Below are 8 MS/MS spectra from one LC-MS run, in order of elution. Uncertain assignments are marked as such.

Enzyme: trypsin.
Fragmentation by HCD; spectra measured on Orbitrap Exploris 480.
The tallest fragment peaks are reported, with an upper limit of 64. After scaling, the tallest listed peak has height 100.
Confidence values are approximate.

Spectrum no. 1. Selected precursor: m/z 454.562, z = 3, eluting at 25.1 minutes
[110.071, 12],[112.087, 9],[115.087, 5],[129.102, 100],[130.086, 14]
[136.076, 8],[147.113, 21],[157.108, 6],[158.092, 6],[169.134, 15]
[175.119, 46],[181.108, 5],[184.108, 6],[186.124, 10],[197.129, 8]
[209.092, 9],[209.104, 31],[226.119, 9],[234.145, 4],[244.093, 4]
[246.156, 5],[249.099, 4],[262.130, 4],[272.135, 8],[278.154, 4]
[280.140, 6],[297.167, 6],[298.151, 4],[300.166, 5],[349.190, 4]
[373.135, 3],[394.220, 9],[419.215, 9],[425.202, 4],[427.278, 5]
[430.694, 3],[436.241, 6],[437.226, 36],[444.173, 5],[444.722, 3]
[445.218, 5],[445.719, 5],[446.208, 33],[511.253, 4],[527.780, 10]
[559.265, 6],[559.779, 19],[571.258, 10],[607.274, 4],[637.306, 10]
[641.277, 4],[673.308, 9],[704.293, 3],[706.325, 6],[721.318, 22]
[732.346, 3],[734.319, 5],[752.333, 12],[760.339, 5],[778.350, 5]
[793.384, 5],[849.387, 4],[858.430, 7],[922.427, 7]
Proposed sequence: DKPVEDQQM[Oxidation]KK
Chance of being right: 90%
Observed mass: 1360.664 Da
Fragment annotation: {"129.102": "y1-H2O+", "130.086": "y1-NH3+", "147.113": "y1+", "226.119": "b2-H2O+", "511.253": "y8++", "527.780": "y9-CH4SO++", "559.779": "y9++", "793.384": "y6+", "858.430": "y7-CH4SO+", "922.427": "y7+"}

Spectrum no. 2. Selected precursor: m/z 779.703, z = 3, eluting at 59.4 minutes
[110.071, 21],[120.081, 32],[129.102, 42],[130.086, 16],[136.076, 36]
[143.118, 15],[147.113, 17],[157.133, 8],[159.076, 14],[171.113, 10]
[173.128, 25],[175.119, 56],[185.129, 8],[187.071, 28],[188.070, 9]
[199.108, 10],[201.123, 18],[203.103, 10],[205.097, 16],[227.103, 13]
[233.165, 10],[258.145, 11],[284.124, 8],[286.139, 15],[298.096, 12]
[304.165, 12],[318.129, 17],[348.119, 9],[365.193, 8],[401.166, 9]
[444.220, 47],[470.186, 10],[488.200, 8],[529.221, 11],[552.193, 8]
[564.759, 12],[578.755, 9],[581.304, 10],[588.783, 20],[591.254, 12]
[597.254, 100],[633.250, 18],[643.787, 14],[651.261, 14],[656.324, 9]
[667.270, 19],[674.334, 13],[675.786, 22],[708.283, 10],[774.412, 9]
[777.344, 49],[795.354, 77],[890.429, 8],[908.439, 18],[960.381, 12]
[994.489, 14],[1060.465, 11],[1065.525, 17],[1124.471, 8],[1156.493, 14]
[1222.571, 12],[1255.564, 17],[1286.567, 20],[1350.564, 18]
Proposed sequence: TTDVTGVVTLPEGTEM[Oxidation]VM[Oxidation]PGDR
Chance of being right: 90%
Observed mass: 2336.087 Da
Fragment annotation: {"175.119": "y1+", "203.103": "b2+", "318.129": "b3+", "444.220": "y4+", "591.254": "y5+", "643.787": "y12-CH4SO++", "656.324": "b7-H2O+", "667.270": "y12-NH3++", "674.334": "b7+", "675.786": "y12++", "1060.465": "y10-CH4SO+", "1124.471": "y10+", "1286.567": "y12-CH4SO+", "1350.564": "y12+"}

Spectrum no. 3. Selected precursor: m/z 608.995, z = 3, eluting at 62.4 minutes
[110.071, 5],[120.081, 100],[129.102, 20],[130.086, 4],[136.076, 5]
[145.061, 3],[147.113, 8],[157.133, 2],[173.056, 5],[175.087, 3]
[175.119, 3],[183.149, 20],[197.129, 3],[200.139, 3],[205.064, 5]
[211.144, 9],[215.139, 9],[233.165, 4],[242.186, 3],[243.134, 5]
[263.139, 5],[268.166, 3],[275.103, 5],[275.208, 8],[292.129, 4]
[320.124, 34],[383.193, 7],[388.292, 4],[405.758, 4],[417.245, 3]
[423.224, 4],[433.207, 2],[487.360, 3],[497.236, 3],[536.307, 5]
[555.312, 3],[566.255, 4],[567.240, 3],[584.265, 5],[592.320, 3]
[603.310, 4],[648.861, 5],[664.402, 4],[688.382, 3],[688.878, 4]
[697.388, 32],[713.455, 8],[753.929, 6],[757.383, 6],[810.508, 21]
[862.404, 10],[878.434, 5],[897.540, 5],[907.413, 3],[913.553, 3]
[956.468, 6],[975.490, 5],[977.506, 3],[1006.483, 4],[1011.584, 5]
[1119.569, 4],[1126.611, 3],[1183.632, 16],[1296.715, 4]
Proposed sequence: IAAAIDIALSEPNEAGAAK
Chance of being right: 60%
Observed mass: 1823.963 Da
Fragment annotation: {"129.102": "y1-H2O+", "130.086": "y1-NH3+", "147.113": "y1+", "157.133": "a2+", "200.139": "y2-H2O+", "417.245": "y5+", "555.312": "b6+", "603.310": "precursor-NH3+++", "757.383": "y8+"}

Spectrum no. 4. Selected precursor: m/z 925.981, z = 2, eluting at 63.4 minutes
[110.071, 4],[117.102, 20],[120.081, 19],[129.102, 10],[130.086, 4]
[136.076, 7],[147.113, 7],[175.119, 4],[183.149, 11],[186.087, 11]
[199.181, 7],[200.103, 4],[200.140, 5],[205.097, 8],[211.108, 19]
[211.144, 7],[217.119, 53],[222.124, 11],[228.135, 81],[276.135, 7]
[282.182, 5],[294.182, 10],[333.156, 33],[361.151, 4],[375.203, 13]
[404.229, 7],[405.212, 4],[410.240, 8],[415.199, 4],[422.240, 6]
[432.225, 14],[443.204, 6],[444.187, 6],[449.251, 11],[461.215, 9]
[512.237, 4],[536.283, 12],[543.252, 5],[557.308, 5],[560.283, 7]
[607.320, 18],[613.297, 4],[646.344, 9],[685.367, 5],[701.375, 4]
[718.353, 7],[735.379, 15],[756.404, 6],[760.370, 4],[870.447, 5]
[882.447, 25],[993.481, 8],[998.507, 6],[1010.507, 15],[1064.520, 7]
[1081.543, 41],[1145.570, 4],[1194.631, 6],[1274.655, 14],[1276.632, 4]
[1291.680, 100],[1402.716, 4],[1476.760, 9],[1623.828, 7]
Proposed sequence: VQFGQPIAQFQANQFK
Chance of being right: 99%
Observed mass: 1849.947 Da
Fragment annotation: {"120.081": "imm F", "129.102": "y1-H2O+", "130.086": "y1-NH3+", "147.113": "y1+", "183.149": "int(PI-CO)", "186.087": "int(GQ)", "200.103": "int(AQ)", "200.140": "a2+", "205.097": "int(FG)", "211.108": "b2-NH3+", "211.144": "int(PI)", "228.135": "b2+", "276.135": "int(QF)", "282.182": "int(PIA)", "294.182": "y2+", "333.156": "int(QFG)", "375.203": "b3+", "404.229": "y3-H2O+", "405.212": "y3-NH3+", "410.240": "int(QPIA)", "415.199": "b4-NH3+", "422.240": "y3+", "432.225": "b4+", "461.215": "int(QFGQ)", "536.283": "y4+", "543.252": "b5-NH3+", "557.308": "int(PIAQF)", "560.283": "b5+", "607.320": "y5+", "646.344": "y11++", "685.367": "int(PIAQFQ)", "718.353": "y6-NH3+", "735.379": "y6+", "882.447": "y7+", "993.481": "y8-NH3+", "1010.507": "y8+", "1064.520": "y9-NH3+", "1081.543": "y9+", "1194.631": "y10+", "1274.655": "y11-NH3+", "1291.680": "y11+", "1402.716": "y12-NH3+", "1476.760": "y13+", "1623.828": "y14+"}

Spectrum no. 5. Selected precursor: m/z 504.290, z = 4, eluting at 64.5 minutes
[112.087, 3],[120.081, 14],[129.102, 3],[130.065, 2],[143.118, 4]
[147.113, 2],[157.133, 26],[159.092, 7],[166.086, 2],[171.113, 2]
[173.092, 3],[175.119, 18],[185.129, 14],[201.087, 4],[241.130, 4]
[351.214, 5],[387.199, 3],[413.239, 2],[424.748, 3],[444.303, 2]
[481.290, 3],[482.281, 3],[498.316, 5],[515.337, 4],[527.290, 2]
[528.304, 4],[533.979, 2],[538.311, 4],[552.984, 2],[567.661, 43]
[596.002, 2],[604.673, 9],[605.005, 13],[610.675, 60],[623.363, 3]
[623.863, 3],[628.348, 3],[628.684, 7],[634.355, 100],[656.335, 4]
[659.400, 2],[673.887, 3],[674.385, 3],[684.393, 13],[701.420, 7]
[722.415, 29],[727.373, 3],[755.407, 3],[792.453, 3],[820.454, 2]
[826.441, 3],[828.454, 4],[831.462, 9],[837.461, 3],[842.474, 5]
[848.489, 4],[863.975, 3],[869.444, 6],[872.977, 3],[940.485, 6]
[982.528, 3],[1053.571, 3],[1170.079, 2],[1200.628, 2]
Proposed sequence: LAETRPTAVNLFWALRR
Chance of being right: 99%
Observed mass: 2013.131 Da
Fragment annotation: {"112.087": "imm R-NH3", "120.081": "imm F", "143.118": "int(AV-CO)", "157.133": "a2+", "159.092": "imm W", "171.113": "int(AV)", "173.092": "int(TA)", "175.119": "y1+", "185.129": "b2+", "201.087": "int(AE)", "351.214": "y5++", "387.199": "int(ETR)", "424.748": "y6++", "444.303": "y3+", "481.290": "y7++", "498.316": "y4-NH3+", "515.337": "y4+", "527.290": "b10++", "533.979": "y13+++", "538.311": "y8++", "567.661": "y14+++", "610.675": "y15+++", "623.363": "y10++", "623.863": "y10++ 13C", "634.355": "y16+++", "673.887": "y11++", "674.385": "y11++ 13C", "684.393": "y5-NH3+", "701.420": "y5+", "722.415": "y12++", "831.462": "y6-NH3+", "848.489": "y6+", "1053.571": "b10+"}

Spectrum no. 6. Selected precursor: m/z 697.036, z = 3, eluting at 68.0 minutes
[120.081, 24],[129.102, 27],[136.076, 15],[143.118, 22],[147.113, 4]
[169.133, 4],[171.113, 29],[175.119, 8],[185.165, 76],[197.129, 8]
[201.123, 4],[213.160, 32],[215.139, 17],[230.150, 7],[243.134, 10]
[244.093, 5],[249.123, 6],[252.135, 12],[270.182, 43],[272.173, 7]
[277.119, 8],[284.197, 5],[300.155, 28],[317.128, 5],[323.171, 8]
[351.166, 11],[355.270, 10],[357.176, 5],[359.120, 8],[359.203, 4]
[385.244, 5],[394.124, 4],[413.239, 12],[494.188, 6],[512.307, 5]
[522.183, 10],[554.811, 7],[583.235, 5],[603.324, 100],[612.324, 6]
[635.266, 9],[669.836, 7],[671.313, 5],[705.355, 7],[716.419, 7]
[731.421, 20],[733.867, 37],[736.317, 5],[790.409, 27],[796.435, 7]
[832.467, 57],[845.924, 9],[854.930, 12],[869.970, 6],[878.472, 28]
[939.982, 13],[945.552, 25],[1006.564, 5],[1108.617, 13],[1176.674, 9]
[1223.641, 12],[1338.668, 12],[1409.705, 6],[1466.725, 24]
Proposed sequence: [Gln->pyro-Glu]-QPAAFC[Carbamidomethyl]GVVGLKPTYGVVSR
Chance of being right: 90%
Observed mass: 2088.086 Da
Fragment annotation: {"120.081": "imm F", "136.076": "imm Y", "175.119": "y1+", "252.135": "a3+", "323.171": "a4+", "351.166": "b4+", "716.419": "y14++", "796.435": "y15++", "869.970": "y16++", "878.472": "y8+", "1006.564": "y9+", "1176.674": "y11+"}

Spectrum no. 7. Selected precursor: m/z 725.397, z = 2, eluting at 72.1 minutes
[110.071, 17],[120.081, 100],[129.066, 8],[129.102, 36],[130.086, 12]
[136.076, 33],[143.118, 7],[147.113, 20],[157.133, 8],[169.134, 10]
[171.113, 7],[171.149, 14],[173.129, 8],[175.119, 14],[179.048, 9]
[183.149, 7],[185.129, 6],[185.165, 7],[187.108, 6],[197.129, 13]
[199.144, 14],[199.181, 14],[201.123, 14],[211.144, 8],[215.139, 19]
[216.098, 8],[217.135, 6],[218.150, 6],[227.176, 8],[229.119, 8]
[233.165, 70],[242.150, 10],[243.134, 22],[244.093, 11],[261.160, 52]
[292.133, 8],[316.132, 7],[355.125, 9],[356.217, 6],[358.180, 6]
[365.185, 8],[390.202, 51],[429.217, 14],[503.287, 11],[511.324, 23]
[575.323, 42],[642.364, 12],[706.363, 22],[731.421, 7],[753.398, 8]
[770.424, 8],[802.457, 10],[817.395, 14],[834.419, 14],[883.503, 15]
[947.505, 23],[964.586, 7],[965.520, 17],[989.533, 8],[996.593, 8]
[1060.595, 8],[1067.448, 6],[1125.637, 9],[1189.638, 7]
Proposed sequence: FLEIIQMPLM[Oxidation]AK
Chance of being right: 99%
Observed mass: 1448.779 Da
Fragment annotation: {"120.081": "imm F", "129.102": "y1-H2O+", "130.086": "y1-NH3+", "147.113": "y1+", "183.149": "int(PL-CO)", "199.181": "int(II-CO)", "201.123": "y2-NH3+", "211.144": "int(PL)", "215.139": "int(LE-CO)", "218.150": "y2+", "227.176": "int(II)", "233.165": "a2+", "242.150": "int(IQ)", "243.134": "int(LE)", "261.160": "b2+", "356.217": "int(LEI)", "358.180": "int(PLM[Oxidation])", "365.185": "y3+", "390.202": "b3+", "429.217": "int(PLM[Oxidation]A)", "503.287": "b4+", "511.324": "y5-CH4SO+", "575.323": "y5+", "642.364": "y6-CH4SO+", "706.363": "y6+", "770.424": "y7-CH4SO+", "817.395": "y7-NH3+", "834.419": "y7+", "883.503": "y8-CH4SO+", "947.505": "y8+", "996.593": "y9-CH4SO+", "1060.595": "y9+", "1125.637": "y10-CH4SO+", "1189.638": "y10+"}

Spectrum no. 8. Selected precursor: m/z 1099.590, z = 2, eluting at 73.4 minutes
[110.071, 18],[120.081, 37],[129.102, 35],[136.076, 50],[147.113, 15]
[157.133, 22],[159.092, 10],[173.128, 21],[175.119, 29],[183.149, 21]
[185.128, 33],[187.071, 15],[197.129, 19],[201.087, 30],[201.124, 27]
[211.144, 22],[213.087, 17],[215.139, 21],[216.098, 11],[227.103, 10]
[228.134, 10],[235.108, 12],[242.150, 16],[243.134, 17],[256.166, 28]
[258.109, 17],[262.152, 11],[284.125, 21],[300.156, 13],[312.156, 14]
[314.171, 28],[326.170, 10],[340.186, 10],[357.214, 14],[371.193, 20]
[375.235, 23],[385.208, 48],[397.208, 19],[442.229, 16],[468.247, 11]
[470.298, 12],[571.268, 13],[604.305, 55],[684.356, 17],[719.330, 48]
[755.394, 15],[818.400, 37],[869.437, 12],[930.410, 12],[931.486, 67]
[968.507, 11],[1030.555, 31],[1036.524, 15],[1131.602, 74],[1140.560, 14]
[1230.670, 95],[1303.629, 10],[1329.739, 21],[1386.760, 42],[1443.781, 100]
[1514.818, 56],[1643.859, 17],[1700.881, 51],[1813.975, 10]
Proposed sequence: ALAELGEAGGVVTVLVDNDISR
Chance of being right: 99%
Observed mass: 2197.165 Da
Fragment annotation: {"157.133": "a2+", "173.128": "int(VT-CO)", "175.119": "y1+", "185.128": "b2+", "187.071": "int(GE)", "201.087": "int(AE)", "201.124": "int(VT)", "215.139": "int(EL-CO)", "243.134": "int(EL)", "256.166": "b3+", "258.109": "int(GEA)", "262.152": "y2+", "300.156": "int(ELG)", "314.171": "int(LAE)", "357.214": "a4+", "371.193": "int(AELG)", "375.235": "y3+", "385.208": "b4+", "442.229": "int(LVDN)", "604.305": "y5+", "684.356": "b7+", "719.330": "y6+", "755.394": "b8+", "818.400": "y7+", "869.437": "b10+", "931.486": "y8+", "968.507": "b11+", "1030.555": "y9+", "1131.602": "y10+", "1230.670": "y11+", "1329.739": "y12+", "1386.760": "y13+", "1443.781": "y14+", "1514.818": "y15+", "1643.859": "y16+", "1700.881": "y17+", "1813.975": "y18+"}